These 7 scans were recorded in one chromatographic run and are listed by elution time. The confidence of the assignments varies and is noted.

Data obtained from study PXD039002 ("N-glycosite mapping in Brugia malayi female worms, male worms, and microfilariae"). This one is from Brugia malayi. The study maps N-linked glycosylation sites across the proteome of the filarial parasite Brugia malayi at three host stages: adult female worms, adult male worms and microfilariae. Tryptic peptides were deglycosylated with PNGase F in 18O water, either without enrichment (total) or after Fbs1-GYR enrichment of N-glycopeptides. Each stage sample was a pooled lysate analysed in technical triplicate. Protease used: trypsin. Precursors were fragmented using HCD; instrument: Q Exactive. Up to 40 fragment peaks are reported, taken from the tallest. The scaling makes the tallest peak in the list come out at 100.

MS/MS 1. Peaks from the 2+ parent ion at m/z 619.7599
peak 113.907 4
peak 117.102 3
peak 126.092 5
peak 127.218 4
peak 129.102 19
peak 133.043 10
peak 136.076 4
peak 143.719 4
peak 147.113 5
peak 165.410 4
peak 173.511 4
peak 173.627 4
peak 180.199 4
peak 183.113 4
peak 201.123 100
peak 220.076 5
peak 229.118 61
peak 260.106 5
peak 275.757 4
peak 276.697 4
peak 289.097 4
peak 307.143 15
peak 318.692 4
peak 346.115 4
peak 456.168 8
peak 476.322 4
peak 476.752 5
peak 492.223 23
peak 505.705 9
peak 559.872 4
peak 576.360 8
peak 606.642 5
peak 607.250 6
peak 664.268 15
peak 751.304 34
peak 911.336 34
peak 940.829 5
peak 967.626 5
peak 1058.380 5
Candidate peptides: {"DLVC[Carbamidomethyl]SGN[Deamidated]GQC[Carbamidomethyl]K": 0.99}
Modifications: carbamidomethylation on C4, deamidation on N7 and carbamidomethylation on C10 | Bond coverage: 8 of 10 | From protein: EGF-like domain containing protein (Bm1972, A0A4E9EYU9) | Taxon: Brugia malayi | Residues whose order the peaks leave open: D1-L2, G8-Q9
Annotated peaks: [(129.102, "y1-H2O+"), (133.043, "imm(C(cam))"), (147.113, "y1+"), (201.123, "a2+"), (229.118, "b2+"), (260.106, "internal VC[Carbamidomethyl]"), (289.097, "internal QC[Carbamidomethyl]"), (307.143, "y2+"), (346.115, "internal GQC[Carbamidomethyl]"), (456.168, "y8++"), (492.223, "y4+"), (505.705, "y9++"), (607.250, "y5+"), (664.268, "y6+"), (751.304, "y7+"), (911.336, "y8+")]

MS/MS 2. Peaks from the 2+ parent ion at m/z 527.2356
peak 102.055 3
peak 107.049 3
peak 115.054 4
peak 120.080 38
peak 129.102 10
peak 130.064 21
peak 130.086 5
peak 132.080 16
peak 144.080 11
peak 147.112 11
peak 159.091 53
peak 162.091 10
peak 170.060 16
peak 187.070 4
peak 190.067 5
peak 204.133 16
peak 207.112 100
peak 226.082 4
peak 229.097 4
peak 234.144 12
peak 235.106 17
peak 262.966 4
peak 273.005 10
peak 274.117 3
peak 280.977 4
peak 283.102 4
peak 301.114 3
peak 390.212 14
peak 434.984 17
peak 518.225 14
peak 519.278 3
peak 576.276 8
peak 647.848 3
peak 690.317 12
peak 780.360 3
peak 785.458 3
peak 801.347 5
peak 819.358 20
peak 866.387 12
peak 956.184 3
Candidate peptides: {"SFENGEWGK": 0.99}
Modifications: none | Bond coverage: 6 of 8 | From protein: Galectin (bma-lec-1, A0A0K0JMF7) | Taxon: Brugia malayi | Residues whose order the peaks leave open: S1-F2, G5-E6
Annotated peaks: [(102.055, "imm(E)"), (120.080, "imm(F)"), (129.102, "y1-H2O+"), (130.086, "y1-NH3+"), (147.112, "y1+"), (159.091, "imm(W)"), (187.070, "internal GE"), (204.133, "y2+"), (207.112, "a2+"), (235.106, "b2+"), (283.102, "internal ENG-H2O"), (301.114, "internal ENG"), (390.212, "y3+"), (518.225, "precursor-H2O++"), (576.276, "y5+"), (690.317, "y6+"), (801.347, "y7-H2O+"), (819.358, "y7+")]

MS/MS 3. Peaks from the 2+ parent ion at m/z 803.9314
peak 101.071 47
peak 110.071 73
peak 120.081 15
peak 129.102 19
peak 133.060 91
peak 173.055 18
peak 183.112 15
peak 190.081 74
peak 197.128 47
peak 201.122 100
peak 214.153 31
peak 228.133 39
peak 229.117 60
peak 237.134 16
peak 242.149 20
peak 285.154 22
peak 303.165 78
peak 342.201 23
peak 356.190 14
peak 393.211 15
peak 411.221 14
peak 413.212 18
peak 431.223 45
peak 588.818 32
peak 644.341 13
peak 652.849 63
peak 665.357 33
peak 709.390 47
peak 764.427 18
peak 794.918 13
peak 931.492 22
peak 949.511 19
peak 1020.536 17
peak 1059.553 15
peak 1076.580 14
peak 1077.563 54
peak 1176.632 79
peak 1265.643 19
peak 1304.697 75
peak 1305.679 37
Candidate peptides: {"EVISVHVGQAGVQIGN": 0.99}
Modifications: none | Bond coverage: 11 of 15 | Residues whose order the peaks leave open: E1-V2, S4-H6, G8-Q9
Annotated peaks: [(101.071, "imm(Q)"), (110.071, "imm(H)"), (133.060, "y1+"), (173.055, "y2-NH3+"), (190.081, "y2+"), (201.122, "a2+"), (214.153, "internal QI-CO"), (228.133, "internal VQ"), (229.117, "b2+"), (237.134, "internal VH"), (242.149, "internal QI"), (285.154, "y3-H2O+"), (303.165, "y3+"), (342.201, "b3+"), (356.190, "internal VGQA"), (411.221, "b4-H2O+"), (413.212, "y4-H2O+"), (431.223, "y4+"), (588.818, "b12++"), (644.341, "b13-NH3++"), (652.849, "b13++"), (665.357, "b6+"), (709.390, "b14++"), (764.427, "b7+"), (794.918, "precursor-H2O++"), (931.492, "b9-H2O+"), (949.511, "b9+"), (1020.536, "b10+"), (1059.553, "b11-H2O+"), (1077.563, "b11+"), (1176.632, "b12+"), (1265.643, "y13+"), (1304.697, "b13+")]

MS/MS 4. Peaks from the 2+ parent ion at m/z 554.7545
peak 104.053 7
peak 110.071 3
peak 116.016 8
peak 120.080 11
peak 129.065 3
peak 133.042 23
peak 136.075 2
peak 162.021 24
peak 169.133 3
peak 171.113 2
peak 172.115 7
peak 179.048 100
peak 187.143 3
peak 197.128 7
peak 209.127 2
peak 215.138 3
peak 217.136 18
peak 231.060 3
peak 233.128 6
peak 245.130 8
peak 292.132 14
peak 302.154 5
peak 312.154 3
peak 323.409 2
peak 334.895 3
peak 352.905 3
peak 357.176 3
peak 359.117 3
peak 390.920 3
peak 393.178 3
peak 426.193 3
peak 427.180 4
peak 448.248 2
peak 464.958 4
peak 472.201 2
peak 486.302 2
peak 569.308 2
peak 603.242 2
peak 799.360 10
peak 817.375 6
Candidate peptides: {"MLGADDITIC[Carbamidomethyl]": 0.99}
Modifications: carbamidomethylation on C10 | Bond coverage: 6 of 9 | Residues whose order the peaks leave open: M1-L2, A4-D6
Annotated peaks: [(104.053, "imm(M)"), (129.065, "internal GA"), (133.042, "imm(C(cam))"), (171.113, "internal LG"), (179.048, "y1+"), (187.143, "internal IT-CO"), (197.128, "internal IT-H2O"), (215.138, "internal IT"), (217.136, "a2+"), (231.060, "internal DD"), (245.130, "b2+"), (292.132, "y2+"), (302.154, "b3+"), (357.176, "internal LGAD"), (359.117, "internal GADD"), (393.178, "y3+"), (603.242, "b6+"), (799.360, "b8-H2O+"), (817.375, "b8+")]

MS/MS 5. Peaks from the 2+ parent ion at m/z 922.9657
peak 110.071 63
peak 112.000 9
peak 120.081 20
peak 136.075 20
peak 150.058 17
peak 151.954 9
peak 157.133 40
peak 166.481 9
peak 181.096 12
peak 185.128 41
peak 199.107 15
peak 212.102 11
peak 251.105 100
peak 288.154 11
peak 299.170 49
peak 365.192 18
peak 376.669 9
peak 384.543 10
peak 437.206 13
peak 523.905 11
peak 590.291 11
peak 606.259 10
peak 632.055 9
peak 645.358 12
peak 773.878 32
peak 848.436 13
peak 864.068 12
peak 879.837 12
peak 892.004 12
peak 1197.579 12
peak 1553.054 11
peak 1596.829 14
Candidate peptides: {"LANPTYGDLNHLVSVTM": 0.85, "something unlisted": 0.15}
Modifications: none | Bond coverage: 5 of 16 | Residues whose order the peaks leave open: L1-A2, P4-V13, S14-V15
Annotated peaks: [(110.071, "imm(H)"), (136.075, "imm(Y)"), (150.058, "y1+"), (157.133, "a2+"), (181.096, "internal PT-H2O"), (185.128, "b2+"), (199.107, "internal PT"), (212.102, "internal NP"), (251.105, "y2+"), (288.154, "internal SVT"), (299.170, "b3+"), (365.192, "internal LNH"), (437.206, "y4+"), (773.878, "y14++"), (848.436, "b16++")]

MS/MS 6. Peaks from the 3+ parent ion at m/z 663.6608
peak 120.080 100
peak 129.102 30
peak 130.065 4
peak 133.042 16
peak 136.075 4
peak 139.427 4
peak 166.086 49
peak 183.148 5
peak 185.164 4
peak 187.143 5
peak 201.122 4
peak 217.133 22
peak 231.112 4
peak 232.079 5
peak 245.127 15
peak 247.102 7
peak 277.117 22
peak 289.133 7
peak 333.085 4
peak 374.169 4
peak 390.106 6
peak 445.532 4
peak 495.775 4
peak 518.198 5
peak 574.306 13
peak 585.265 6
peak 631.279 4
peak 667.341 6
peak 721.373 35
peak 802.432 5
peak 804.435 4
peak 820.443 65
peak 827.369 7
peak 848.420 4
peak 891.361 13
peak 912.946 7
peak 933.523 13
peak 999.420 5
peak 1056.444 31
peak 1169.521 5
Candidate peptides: {"KN[Deamidated]NTLFVIGGDC[Carbamidomethyl]KPFEF isolated at M+2": 0.45, "KNN[Deamidated]TLFVIGGDC[Carbamidomethyl]KPFEF isolated at M+2": 0.40, "something unlisted": 0.15}
From protein: Uncharacterized protein (Bm17692, A0A4E9FX20) | Taxon: Brugia malayi
Annotated peaks for the first candidate: [(120.080, "imm(F)"), (133.042, "imm(C(cam))"), (166.086, "y1+"), (217.133, "internal PF-CO"), (245.127, "internal PF"), (277.117, "y2-H2O+"), (289.133, "internal C[Carbamidomethyl]K"), (333.085, "internal GDC[Carbamidomethyl]"), (374.169, "internal PFE"), (390.106, "internal GGDC[Carbamidomethyl]"), (585.265, "y10++"), (667.341, "y5+"), (827.369, "y6+"), (999.420, "y8+"), (1056.444, "y9+"), (1169.521, "y10+")]

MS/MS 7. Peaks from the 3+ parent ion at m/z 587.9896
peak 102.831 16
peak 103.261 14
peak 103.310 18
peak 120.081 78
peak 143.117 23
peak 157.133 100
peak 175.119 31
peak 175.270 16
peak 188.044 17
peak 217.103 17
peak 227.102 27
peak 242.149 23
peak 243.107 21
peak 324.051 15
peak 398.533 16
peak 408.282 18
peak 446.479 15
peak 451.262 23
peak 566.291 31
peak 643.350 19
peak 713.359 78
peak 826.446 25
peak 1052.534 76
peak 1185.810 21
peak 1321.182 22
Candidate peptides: {"AIGIGGQLPELFDYLR": 0.90}
Modifications: none | Bond coverage: 7 of 15 | From protein: Bm4826 (Bm4826, A0A0K0JGC3) | Taxon: Brugia malayi | Residues whose order the peaks leave open: A1-G3, I4-L8, P9-E10, Y14-L15
Annotated peaks: [(120.081, "imm(F)"), (157.133, "a2+"), (175.119, "y1+"), (227.102, "internal PE"), (242.149, "b3+"), (243.107, "internal GGQ"), (451.262, "y3+"), (566.291, "y4+"), (713.359, "y5+"), (826.446, "y6+"), (1052.534, "y8+")]